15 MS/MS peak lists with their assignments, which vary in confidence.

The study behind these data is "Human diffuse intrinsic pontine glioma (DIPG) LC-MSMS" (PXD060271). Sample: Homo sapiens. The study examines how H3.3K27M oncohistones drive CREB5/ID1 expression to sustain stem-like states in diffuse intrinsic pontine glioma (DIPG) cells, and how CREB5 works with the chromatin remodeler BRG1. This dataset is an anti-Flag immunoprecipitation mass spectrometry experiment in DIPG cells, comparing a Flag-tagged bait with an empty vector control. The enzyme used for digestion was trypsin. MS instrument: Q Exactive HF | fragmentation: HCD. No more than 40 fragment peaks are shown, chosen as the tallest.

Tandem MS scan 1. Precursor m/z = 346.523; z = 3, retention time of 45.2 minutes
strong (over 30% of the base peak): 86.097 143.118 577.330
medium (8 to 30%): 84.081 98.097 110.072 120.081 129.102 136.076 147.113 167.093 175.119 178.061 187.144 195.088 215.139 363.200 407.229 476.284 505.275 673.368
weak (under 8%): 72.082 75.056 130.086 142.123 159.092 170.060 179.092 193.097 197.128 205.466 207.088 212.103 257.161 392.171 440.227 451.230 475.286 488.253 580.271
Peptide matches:
1) IGH[Carbamidomethyl]PAPNFK (long shot)
2) [Carbamidomethyl]-IGHPAPNFK (long shot)
Explained peaks for the leading candidate:
Imm-K-NH3 84.081
Imm-L/I 86.097
Imm-H 110.072
Imm-F 120.081
y1-H2O+ 129.102
y1-NH3+ 130.086
a2+ 143.118
y1+ 147.113
int(PN) 212.103
y4-NH3+ 488.253
y4+ 505.275
y6+ 673.368

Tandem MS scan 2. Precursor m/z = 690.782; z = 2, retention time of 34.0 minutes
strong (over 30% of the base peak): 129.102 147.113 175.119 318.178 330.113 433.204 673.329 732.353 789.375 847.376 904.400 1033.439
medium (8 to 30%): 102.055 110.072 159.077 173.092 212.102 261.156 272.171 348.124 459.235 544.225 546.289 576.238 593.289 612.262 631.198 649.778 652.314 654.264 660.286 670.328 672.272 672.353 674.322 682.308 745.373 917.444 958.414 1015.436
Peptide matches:
1) EAM[Oxidation]E[Carbamidomethyl]DGEIDGNK (long shot)
2) EAM[Oxidation]EDGE[Carbamidomethyl]IDGNK (long shot)
3) EAM[Oxidation]ED[Carbamidomethyl]GEIDGNK (long shot)
Explained peaks for the leading candidate:
a1+ 102.055
y1-H2O+ 129.102
y1+ 147.113
a2+ 173.092
y2+ 261.156
y3+ 318.178
b3-H2O+ 330.113
b3+ 348.124
y4+ 433.204
y5+ 546.289
b5-H2O+ 631.198
y7+ 732.353
y8+ 847.376
y9-H2O+ 1015.436
y9+ 1033.439

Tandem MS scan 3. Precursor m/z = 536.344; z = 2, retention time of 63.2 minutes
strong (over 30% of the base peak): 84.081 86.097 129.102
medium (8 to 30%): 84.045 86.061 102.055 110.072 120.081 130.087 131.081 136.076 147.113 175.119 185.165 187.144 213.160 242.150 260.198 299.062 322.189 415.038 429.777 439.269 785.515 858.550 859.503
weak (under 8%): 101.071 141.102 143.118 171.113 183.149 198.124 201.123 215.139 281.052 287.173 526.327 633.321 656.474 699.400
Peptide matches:
1) TK[Carbamidomethyl]EAVLLLK (toss-up)
2) [Carbamidomethyl]-TKEAVLLLK (long shot)
Explained peaks for the leading candidate:
Imm-E-H2O 84.045
Imm-K-NH3 84.081
Imm-L/I 86.097
Imm-E 102.055
y1-H2O+ 129.102
y1-NH3+ 130.087
y1+ 147.113
y2+ 260.198
b2+ 287.173
y6+ 656.474
b6+ 699.400
y7+ 785.515

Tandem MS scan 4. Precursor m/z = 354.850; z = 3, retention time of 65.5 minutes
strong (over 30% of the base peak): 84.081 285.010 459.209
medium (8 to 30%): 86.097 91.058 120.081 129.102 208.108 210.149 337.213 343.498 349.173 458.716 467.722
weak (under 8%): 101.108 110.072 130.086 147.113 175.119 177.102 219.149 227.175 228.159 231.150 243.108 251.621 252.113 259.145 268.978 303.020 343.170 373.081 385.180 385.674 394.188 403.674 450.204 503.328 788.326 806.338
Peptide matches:
1) KFVADGIFK plus a calcium ion in place of two protons (+37.947 Da), site not determined (very likely)
From protein: Small ribosomal subunit protein uS3 (RPS3, P23396)
Location: 10-18
Explained peaks:
Imm-K-NH3 84.081
Imm-L/I 86.097
a1+ 101.108
Imm-F 120.081
y1-H2O+ 129.102
y1-NH3+ 130.086
y1+ 147.113
b2-NH3+ 259.145
precursor-NH3+++ 349.173
b7++ 385.180
y7-NH3++ 385.674
y7++ 394.188
b8-NH3++ 450.204
b8++ 458.716
y8-NH3++ 459.209
y8++ 467.722

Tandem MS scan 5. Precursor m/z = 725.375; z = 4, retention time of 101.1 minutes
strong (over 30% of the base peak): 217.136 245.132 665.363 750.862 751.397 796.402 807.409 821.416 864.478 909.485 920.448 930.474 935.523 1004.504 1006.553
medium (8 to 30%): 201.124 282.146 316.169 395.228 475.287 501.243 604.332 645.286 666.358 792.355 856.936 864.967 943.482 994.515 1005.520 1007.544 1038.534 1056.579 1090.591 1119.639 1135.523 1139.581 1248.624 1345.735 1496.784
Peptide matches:
1) SPIM[Oxidation]ADFSSQIRSNPELAALFESIQK selected as M+3 (very likely)
Chemical formula: C127H203N33O42S
Intensity explained: 25%
From protein: Cullin-associated NEDD8-dissociated protein 2 (CAND2, O75155)
Location: 1197-1222
Explained peaks:
y4+ 475.287
y5+ 604.332
y6+ 751.397
y7+ 864.478
y8+ 935.523
y9+ 1006.553
y18-NH3++ 1007.544
y10+ 1119.639
y12+ 1345.735

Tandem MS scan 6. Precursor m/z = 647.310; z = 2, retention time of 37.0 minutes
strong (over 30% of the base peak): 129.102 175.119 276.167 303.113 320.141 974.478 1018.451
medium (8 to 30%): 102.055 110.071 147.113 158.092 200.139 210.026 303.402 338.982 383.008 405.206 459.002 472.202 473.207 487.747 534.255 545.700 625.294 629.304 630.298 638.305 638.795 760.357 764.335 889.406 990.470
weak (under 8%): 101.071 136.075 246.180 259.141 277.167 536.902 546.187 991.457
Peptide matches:
1) M[Dioxidation]RPLTEEETR (very likely)
Chemical formula: C51H88N16O21S
Intensity explained: 62%
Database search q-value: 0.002
From protein: 60S ribosome subunit biogenesis protein NIP7 homolog (NIP7, Q9Y221)
Location: 1-10
Explained peaks:
Imm-E 102.055
y1-NH3+ 158.092
y1+ 175.119
y2-NH3+ 259.141
y2+ 276.167
b2-NH3+ 303.113
b2+ 320.141
y3+ 405.206
y8++ 487.747
y4+ 534.255
precursor-H2O++ 638.305
precursor-NH3++ 638.795
b6+ 760.357
y6+ 764.335
b7+ 889.406
y8+ 974.478
b8+ 1018.451

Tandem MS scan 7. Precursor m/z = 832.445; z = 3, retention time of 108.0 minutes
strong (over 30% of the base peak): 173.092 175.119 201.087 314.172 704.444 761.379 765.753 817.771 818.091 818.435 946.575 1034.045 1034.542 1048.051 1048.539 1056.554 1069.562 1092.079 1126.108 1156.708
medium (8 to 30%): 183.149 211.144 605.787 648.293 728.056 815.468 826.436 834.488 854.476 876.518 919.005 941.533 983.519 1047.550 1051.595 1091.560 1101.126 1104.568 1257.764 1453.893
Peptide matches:
1) AELATEEFLPVTPILEGFVILR with a potassium ion in place of a proton (+37.956 Da) (unlocalised) (toss-up)
Explained peaks:
a2+ 173.092
y1+ 175.119
b2+ 201.087
b3+ 314.172
y6+ 704.444
y19+++ 728.056
y20+++ 765.753
y7-H2O+ 815.468
precursor-H2O+++ 826.436
y8+ 946.575
y18-NH3++ 1047.550
y18-NH3++ isotope 1048.051
y10+ 1156.708
y11+ 1257.764
y13+ 1453.893

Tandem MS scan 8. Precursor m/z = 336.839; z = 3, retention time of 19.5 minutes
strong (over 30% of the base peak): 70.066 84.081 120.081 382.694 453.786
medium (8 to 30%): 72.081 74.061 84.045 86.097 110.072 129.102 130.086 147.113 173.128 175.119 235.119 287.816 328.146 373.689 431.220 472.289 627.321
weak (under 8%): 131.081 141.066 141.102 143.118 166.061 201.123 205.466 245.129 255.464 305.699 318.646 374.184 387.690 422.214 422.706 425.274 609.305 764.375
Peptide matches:
1) FPHSAH[Carbamidomethyl]QK (toss-up)
Explained peaks:
Imm-P 70.066
y1++ 74.061
Imm-Q-NH3 84.045
Imm-K-NH3 84.081
Imm-H 110.072
Imm-F 120.081
y1-H2O+ 129.102
y1-NH3+ 130.086
y1+ 147.113
int(PH) 235.119
b2+ 245.129
y6+++ 255.464
y7+++ 287.816
y6-H2O++ 373.689
y6-NH3++ 374.184
y6++ 382.694
y7-H2O++ 422.214
y7-NH3++ 422.706
y7++ 431.220
y5+ 627.321
y6+ 764.375

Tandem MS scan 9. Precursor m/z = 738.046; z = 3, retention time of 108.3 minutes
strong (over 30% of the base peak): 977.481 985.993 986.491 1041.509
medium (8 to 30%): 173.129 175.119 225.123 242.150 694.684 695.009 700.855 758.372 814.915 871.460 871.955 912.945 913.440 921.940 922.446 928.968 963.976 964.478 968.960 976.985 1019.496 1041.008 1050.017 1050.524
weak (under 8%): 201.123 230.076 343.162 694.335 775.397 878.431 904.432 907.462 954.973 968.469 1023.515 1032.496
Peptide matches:
1) IQNDIIDILLTFTQGVNEK plus a calcium ion in place of two protons (+37.947 Da), site not determined (very likely)
From protein: Protein virilizer homolog (VIRMA, Q69YN4)
Location: 1060-1078
Explained peaks:
b2-NH3+ 225.123
int(ND) 230.076
b2+ 242.150
int(NDI) 343.162
y13++ 758.372
y7+ 775.397
y14++ 814.915
y15++ 871.460
y15++ isotope 871.955
y16++ 928.968
y17-H2O++ 976.985
y17-NH3++ 977.481
y17++ 985.993
y17++ isotope 986.491
y9+ 1023.515
y18-H2O++ 1041.008
y18-NH3++ 1041.509
y18++ 1050.017
y18++ isotope 1050.524

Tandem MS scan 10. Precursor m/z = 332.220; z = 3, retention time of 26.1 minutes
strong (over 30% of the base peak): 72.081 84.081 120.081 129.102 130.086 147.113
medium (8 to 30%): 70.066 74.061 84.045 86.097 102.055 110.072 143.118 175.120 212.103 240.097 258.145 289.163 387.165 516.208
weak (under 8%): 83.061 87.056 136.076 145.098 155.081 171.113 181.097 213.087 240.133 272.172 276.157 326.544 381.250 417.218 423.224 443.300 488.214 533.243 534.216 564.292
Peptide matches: not identified

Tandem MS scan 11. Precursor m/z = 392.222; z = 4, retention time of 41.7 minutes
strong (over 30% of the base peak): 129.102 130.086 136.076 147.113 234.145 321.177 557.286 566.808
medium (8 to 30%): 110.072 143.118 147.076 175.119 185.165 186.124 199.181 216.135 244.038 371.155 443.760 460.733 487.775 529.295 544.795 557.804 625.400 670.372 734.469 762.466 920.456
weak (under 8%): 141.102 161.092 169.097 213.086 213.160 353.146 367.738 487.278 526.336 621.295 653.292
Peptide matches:
1) [Carbamidomethyl]-VLKQVHPDTGISSK (toss-up)
2) VLK[Carbamidomethyl]QVHPDTGISSK (long shot)
Explained peaks for the leading candidate:
Imm-H 110.072
a1+ 129.102
y1-NH3+ 130.086
y1+ 147.113
y3++ 161.092
int(PD) 213.086
y2-H2O+ 216.135
y2+ 234.145
y3+ 321.177
int(PDTG) 371.155
b8++ 487.775
b4+ 526.336
b9-H2O++ 529.295
b10-H2O++ 557.804
b10++ 566.808
b5+ 625.400
a6+ 734.469
b6+ 762.466

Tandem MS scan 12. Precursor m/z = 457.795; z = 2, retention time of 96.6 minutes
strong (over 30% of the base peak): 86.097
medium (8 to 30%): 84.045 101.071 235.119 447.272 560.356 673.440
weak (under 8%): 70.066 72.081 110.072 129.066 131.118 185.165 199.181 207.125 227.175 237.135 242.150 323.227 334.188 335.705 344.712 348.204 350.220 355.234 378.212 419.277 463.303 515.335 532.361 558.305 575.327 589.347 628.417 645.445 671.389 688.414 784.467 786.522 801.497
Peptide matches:
1) LLQLSK[Carbamidomethyl]R (toss-up)
Explained peaks:
Imm-Q-NH3 84.045
Imm-L/I 86.097
Imm-Q 101.071
a2+ 199.181
b2+ 227.175
int(LQ) 242.150
y5-H2O++ 335.705
y5++ 344.712
b3+ 355.234
y3+ 447.272
y4+ 560.356
y5-NH3+ 671.389
y5+ 688.414
y6-NH3+ 784.467
y6+ 801.497

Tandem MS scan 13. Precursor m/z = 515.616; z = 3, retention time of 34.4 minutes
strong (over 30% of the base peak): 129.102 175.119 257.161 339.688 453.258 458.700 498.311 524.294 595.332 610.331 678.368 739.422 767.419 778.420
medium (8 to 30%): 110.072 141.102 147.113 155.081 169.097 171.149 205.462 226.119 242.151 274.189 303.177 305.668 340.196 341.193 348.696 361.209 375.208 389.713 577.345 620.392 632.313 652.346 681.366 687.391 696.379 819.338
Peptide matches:
1) RGAPAAATAPAPTAH[Carbamidomethyl]K (likely)
Explained peaks:
Imm-H 110.072
y1-H2O+ 129.102
int(AP-CO) 141.102
y1+ 147.113
int(AP) 169.097
int(GAP) 226.119
y5++ 305.668
b8-H2O++ 339.688
y2+ 341.193
b8++ 348.696
b9-H2O++ 375.208
y7++ 389.713
b5+ 453.258
b6+ 524.294
b7+ 595.332
y5+ 610.331
int(PAPTAH[Carbamidomethyl]) 632.313
b8-H2O+ 678.368
y6+ 681.366
b8+ 696.379
a9+ 739.422
b9+ 767.419
y7+ 778.420

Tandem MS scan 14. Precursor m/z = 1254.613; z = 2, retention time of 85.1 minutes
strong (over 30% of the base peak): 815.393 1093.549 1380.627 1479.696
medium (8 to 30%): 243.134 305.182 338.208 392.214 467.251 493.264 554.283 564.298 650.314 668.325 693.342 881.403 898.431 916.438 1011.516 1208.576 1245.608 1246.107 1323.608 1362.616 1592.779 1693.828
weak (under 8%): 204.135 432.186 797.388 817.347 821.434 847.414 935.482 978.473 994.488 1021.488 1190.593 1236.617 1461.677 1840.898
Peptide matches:
1) [Glu->pyro-Glu]-ELLESNFTLVGDDGTNKEATSTGK (likely)
Explained peaks:
y2+ 204.135
int(LE) 243.134
y3+ 305.182
b3+ 338.208
y4+ 392.214
b4+ 467.251
y5+ 493.264
b5+ 554.283
y6+ 564.298
b6-H2O+ 650.314
b6+ 668.325
y7+ 693.342
b7-H2O+ 797.388
b7+ 815.393
y8+ 821.434
y17++ 847.414
b8-H2O+ 898.431
b8+ 916.438
y9+ 935.482
b9-H2O+ 1011.516
y20++ 1021.488
y11+ 1093.549
y12+ 1208.576
precursor-H2O++ 1245.608
precursor-NH3++ 1246.107
y13+ 1323.608
y14-H2O+ 1362.616
y14+ 1380.627
y15-H2O+ 1461.677
y15+ 1479.696
y16+ 1592.779
y17+ 1693.828
y18+ 1840.898

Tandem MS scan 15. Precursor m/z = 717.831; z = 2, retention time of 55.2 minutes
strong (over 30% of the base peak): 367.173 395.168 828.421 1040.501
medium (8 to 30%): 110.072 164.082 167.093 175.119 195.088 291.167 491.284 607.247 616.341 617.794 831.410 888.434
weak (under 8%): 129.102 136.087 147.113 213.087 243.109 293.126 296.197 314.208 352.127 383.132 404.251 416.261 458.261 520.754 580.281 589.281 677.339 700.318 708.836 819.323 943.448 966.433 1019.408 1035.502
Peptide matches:
1) AEGHPDPDAELQR (near certain)
Chemical formula: C59H91N19O23
Intensity explained: 79%
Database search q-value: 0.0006
From protein: RNA-binding protein 25 (RBM25, P49756)
Location: 552-564
Termini: one end was not made by the enzyme
Explained peaks:
Imm-H 110.072
int(GH-CO) 167.093
y1+ 175.119
int(GH) 195.088
int(PD) 213.087
a4+ 367.173
b4+ 395.168
y3+ 416.261
y9++ 520.754
y10-H2O++ 580.281
y10++ 589.281
b6+ 607.247
y5+ 616.341
y11++ 617.794
precursor-H2O++ 708.836
b8+ 819.323
y7+ 828.421
y8+ 943.448
b10+ 1019.408
y9+ 1040.501